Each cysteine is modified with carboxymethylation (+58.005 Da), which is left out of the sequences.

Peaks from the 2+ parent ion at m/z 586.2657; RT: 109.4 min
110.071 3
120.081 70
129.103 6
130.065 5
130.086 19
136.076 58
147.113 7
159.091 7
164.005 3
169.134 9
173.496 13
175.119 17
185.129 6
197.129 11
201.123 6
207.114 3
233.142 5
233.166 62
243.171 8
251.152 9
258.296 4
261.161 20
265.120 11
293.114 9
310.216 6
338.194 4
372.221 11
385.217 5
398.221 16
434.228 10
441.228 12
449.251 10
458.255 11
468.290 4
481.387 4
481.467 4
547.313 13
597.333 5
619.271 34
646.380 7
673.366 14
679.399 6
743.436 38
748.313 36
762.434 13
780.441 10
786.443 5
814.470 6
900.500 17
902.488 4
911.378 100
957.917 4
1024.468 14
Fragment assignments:
- y6, 911.378
- immonium F, 120.081
- a2, 233.166
- immonium Y, 136.076
- y5, 748.313
- y4, 619.271
- b2, 261.161
- y1, 175.119
- y7, 1024.468
- y3-NH3, 441.228
- internal YE-CO, 265.120
- y3, 458.255
- internal YE, 293.114
- immonium W, 159.091
Sequence: FLYECPWR (99%)
Chemical formula: C56H74N12O14S
Theoretical neutral mass: 1170.5168 Da
Error: +0.0 ppm
Explained intensity: 58%
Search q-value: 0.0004
Protein: Pyruvate carboxylase, mitochondrial (PC, P11498)
Organism: Homo sapiens
Residues whose order the peaks leave open: P6-W7
Probable second peptide in the scan: IHFPLATYAPVISAEK/3 at m/z 586.33, with y1 147.113, b2 251.152, b3 398.221, y4 434.228, y5 547.313, y6 646.380, b6 679.399, y7 743.436, b7 780.441, y8 814.470

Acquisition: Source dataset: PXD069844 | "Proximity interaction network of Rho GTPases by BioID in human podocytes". organism=Homo sapiens. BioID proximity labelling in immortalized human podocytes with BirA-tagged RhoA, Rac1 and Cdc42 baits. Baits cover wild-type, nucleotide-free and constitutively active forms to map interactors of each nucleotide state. Sample details: material: immortalized podocytes, streptavidin pulldown; treatment: BioID bait Rac1; genotype: wild type. Digestion enzyme: trypsin. Acquisition instrument: Orbitrap Fusion.